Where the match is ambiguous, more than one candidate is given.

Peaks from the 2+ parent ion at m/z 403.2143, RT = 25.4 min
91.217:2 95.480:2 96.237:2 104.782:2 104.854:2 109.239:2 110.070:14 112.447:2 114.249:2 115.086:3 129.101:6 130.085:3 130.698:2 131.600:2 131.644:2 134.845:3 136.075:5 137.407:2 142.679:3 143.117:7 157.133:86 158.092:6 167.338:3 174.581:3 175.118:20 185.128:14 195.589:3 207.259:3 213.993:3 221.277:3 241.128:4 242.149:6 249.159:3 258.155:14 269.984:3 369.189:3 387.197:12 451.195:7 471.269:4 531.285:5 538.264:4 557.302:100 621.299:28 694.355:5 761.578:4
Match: AIGLEM[+15.9949]R, probability 90%
Modified residues: oxidation on M6
Formula: C33H60N10O11S
Calculated mass: 804.4164 Da
Precursor mass error: -2.9 ppm
Matched intensity: 70%
Cleavages seen: 4 of 6
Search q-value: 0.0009
Neutral mass: 804.414 Da
Residues the ladder does not order: A1-I2, E5-M6
Peak annotations: 175.118 -> y1, 451.195 -> y3, 621.299 -> y5, 185.128 -> b2, 242.149 -> b3, 158.092 -> y1-NH3, 258.155 -> y2-CH4SO, 387.197 -> y3-CH4SO, 557.302 -> y5-CH4SO, 157.133 -> a2

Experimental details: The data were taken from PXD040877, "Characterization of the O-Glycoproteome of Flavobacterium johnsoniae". The sample comes from Flavobacterium johnsoniae UW101. The sample: strain: UW101; extract: SDS-PAGE gel bands, trypsin digest. Peptides were produced with trypsin as the protease. The measurements were made on Orbitrap Fusion Lumos.